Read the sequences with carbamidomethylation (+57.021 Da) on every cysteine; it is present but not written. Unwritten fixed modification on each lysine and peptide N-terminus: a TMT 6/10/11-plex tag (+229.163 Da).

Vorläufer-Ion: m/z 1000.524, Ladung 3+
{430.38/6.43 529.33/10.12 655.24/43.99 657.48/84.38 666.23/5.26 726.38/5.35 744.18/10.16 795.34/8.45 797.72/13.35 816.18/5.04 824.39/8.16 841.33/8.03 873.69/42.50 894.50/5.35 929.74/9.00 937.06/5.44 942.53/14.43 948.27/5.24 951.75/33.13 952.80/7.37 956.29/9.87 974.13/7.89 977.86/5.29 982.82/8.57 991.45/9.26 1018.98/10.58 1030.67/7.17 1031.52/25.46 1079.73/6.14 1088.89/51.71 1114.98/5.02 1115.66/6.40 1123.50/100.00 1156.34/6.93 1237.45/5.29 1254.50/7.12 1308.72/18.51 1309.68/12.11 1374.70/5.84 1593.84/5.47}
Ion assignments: 1123.50 b17-H3PO4++ | 657.48 y4 | 1088.89 b16++ | 655.24 b8++ | 873.69 b12++ | 951.75 b7 | 1031.52 b15++ | 1308.72 b8 | 797.72 y12++ or y13-H3PO4++ | 1309.68 b8 isotope | 529.33 b3 | 956.29 y7-H3PO4 | 795.34 b5 | 824.39 y5 | 841.33 y6-H3PO4 | 952.80 b7 isotope | 1254.50 y9 | 430.38 b2 | 1079.73 b16-H2O++ | 1593.84 y13-H3PO4 | 726.38 y5-H3PO4 | 894.50 b6 | 1237.45 y9-NH3 | 666.23 b4 | 816.18 b11++
Peptide: SLVHEVGKPPQDVTDDS[Phospho]PPSK, 0.95
PTMs: phosphorylation on S17
Protein: Msx2-interacting protein (SPEN, Q96T58)
Protein positions: 1206-1226
Observed mass: 2998.550 Da

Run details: Organism(s): Homo sapiens. Sample details: strain: HEK293T; material: cells; extract: phosphopeptide enrichment (Fe-NTA); fraction: 6. Enzyme: trypsin. Instrument: Orbitrap Fusion Lumos (fragmentation by CID). Low-resolution MS/MS; allow 0.5 m/z on fragment masses.